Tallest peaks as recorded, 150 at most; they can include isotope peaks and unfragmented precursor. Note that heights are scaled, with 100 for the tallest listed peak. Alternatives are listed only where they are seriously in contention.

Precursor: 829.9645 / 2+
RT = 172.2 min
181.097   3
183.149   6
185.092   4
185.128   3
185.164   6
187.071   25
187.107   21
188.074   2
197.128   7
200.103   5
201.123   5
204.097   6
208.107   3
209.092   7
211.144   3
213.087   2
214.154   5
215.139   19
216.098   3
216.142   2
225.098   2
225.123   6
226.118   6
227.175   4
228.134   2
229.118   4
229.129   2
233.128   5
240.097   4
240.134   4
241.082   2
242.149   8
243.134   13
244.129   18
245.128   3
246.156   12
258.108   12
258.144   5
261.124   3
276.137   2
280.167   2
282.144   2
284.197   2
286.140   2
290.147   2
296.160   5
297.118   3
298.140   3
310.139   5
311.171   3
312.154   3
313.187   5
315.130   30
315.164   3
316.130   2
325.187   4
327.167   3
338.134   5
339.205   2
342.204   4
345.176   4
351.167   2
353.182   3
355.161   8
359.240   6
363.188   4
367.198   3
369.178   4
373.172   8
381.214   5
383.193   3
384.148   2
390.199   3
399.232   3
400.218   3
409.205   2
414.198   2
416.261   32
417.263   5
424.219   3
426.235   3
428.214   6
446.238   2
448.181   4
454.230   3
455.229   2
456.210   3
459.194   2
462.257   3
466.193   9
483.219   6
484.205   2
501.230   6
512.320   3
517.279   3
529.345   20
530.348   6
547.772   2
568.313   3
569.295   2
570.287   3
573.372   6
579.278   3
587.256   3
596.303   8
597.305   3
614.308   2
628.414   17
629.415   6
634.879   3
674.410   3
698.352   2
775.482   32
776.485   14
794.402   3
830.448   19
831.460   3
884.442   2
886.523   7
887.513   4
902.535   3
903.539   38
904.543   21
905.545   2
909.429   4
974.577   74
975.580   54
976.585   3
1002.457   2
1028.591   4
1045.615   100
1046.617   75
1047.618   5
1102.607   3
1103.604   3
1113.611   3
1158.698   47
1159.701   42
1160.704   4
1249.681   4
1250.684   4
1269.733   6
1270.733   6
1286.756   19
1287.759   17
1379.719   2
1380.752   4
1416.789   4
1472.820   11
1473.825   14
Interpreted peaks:
- 185.128: internal-LA
- 187.071: internal-GE
- 187.107: b2
- 188.074: internal-GE 13C
- 200.103: internal-AQ
- 214.154: internal-QL-CO
- 226.118: b3-H2O
- 229.129: y2-NH3
- 240.097: internal-EQ-H2O
- 242.149: internal-QL
- 244.129: b3
- 246.156: y2
- 258.108: internal-EQ
- 284.197: internal-IGL
- 286.140: internal-VGE
- 297.118: internal-GEQ-H2O
- 313.187: internal-QLA
- 315.130: internal-GEQ
- 316.130: internal-GEQ 13C
- 345.176: a4
- 355.161: b4-H2O
- 359.240: y3
- 373.172: b4
- 399.232: y4-NH3
- 414.198: internal-VGEQ
- 416.261: y4
- 417.263: y4 13C
- 428.214: internal-GEQL
- 446.238: internal-AQFV
- 483.219: b5-H2O
- 484.205: b5-NH3
- 501.230: b5
- 512.320: y5-NH3
- 529.345: y5
- 530.348: y5 13C
- 596.303: b6-H2O
- 597.305: b6-H2O 13C
- 614.308: b6
- 628.414: y6
- 629.415: y6 13C
- 775.482: y7
- 776.485: y7 13C
- 884.442: b9
- 903.539: y8
- 904.543: y8 13C
- 905.545: y8 13C2
- 974.577: y9
- 975.580: y9 13C
- 976.585: y9 13C2
- 1028.591: y10-NH3
- 1045.615: y10
- 1046.617: y10 13C
- 1047.618: y10 13C2
- 1158.698: y11
- 1159.701: y11 13C
- 1160.704: y11 13C2
- 1269.733: y12-NH3
- 1270.733: y12-NH3 13C
- 1286.756: y12
- 1287.759: y12 13C
- 1472.820: y14
- 1473.825: y14 13C
Best match: SVGEQLAAQFVIGLAR (confident)
Elemental formula: C74H123N21O22
Calculated monoisotopic mass: 1657.9152 Da
Precursor error: -0.4 ppm
Matched intensity: 72%
Source protein: DNA-directed RNA polymerase subunit beta (rpoB, Q8KG15)
Residues: 443-458
Organism: Chlorobaculum tepidum

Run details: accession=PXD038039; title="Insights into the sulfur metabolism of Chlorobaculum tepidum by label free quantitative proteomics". Species sampled: Chlorobaculum tepidum TLS. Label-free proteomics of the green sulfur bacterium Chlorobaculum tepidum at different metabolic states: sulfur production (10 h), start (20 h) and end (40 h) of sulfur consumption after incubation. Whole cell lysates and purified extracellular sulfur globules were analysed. Sample details: material: whole cell lysate; time: 20 hours post incubation. The peptides come from proteins digested with trypsin. The method of fragmentation was HCD.